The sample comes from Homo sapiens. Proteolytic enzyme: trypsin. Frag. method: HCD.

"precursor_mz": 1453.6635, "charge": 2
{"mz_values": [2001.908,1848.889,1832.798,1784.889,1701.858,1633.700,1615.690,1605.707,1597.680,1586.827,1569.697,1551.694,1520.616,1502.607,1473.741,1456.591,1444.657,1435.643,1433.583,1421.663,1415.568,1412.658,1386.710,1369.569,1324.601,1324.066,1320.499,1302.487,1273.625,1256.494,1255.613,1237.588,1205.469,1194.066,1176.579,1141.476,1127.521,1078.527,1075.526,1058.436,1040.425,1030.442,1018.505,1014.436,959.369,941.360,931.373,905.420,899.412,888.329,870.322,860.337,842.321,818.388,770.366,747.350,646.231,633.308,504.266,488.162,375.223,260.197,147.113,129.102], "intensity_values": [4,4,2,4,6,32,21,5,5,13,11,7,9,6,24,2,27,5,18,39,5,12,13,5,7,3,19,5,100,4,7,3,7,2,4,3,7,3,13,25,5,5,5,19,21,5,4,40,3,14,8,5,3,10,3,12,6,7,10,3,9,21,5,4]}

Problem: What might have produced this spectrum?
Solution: EESSSGSSHAVM[+15.9949]DISLPTGISANEEDLK - high

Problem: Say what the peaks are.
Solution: y1 (147.11), y2 (260.20), y3 (375.22), y4 (504.27), y5 (633.31), y6 (747.35), y7 (818.39), y8 (905.42), y9 (1018.51), y10 (1075.53), y11 (1176.58), y12 (1273.63), y13 (1386.71), y14 (1473.74), y15 (1586.83), y16 (1701.86), y17 (1848.89), y20(2+) (1078.53), y23(2+) (1194.07), y24(2+) (1237.59), b9 (888.33), b10 (959.37), b11 (1058.44), b12 (1205.47), b13 (1320.50), b14 (1433.58), b15 (1520.62), b16 (1633.70), b20 (2001.91), b26(2+) (1324.07), y1-18 (129.10), y12-18 (1255.61), y17-64 (1784.89), b7-18 (646.23), b9-18 (870.32), b10-18 (941.36), b11-18 (1040.43), b12-64 (1141.48), b13-64 (1256.49), b13-18 (1302.49), b14-18 (1415.57), b15-18 (1502.61), b16-64 (1569.70), b16-18 (1615.69), a9 (860.34), a10 (931.37), a11 (1030.44), a16 (1605.71), prec-64(2+) (1421.66), prec-18(2+) (1444.66), int(NEED) (488.16)

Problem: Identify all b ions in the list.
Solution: b9, b10, b11, b12, b13, b14, b15, b16, b20 and b26.